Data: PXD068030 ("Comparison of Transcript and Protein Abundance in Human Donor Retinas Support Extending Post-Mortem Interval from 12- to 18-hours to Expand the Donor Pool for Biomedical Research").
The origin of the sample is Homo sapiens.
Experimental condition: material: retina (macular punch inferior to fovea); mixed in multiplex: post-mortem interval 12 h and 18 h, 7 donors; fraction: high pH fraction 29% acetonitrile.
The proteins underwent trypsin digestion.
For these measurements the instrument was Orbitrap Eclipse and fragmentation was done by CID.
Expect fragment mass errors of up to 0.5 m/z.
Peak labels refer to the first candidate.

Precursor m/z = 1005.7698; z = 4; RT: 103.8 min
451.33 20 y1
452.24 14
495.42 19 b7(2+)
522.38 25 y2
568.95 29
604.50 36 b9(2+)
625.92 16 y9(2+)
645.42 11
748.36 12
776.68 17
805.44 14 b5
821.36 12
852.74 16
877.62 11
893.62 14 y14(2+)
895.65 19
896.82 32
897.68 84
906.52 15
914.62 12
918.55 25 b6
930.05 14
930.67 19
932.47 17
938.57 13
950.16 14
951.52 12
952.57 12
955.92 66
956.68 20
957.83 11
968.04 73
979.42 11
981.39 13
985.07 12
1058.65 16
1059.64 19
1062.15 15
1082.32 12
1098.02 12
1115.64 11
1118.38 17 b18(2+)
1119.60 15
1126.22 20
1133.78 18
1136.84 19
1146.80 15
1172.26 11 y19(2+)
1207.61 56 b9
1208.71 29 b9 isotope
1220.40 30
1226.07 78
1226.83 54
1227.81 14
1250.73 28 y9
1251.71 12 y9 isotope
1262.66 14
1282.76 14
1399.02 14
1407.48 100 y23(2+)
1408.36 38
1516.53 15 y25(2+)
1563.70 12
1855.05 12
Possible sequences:
#1 [TMTpro]-FPGQAIAM[Oxidation]APPIYTDVLEFDDGTPATMSQIAK[TMTpro]: highly likely
Modified residues: a TMTpro tag on the N-terminus, oxidation on M8 and a TMTpro tag on K32; Calculated monoisotopic mass: 4019.0557 Da; Explained intensity: 29%; Cleavages seen: 9 of 31; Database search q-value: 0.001; Source protein: Cytochrome c1, heme protein, mitochondrial (CYC1, P08574); Position in protein: 237-268; Protein's organism: Homo sapiens; Neutral mass: 4019.050 Da; Peptide ends: one end was not made by the enzyme; Residues the ladder does not order: F1-A5, M8-A9, P10-Y13, T14-E18, F19-T23, P24-I30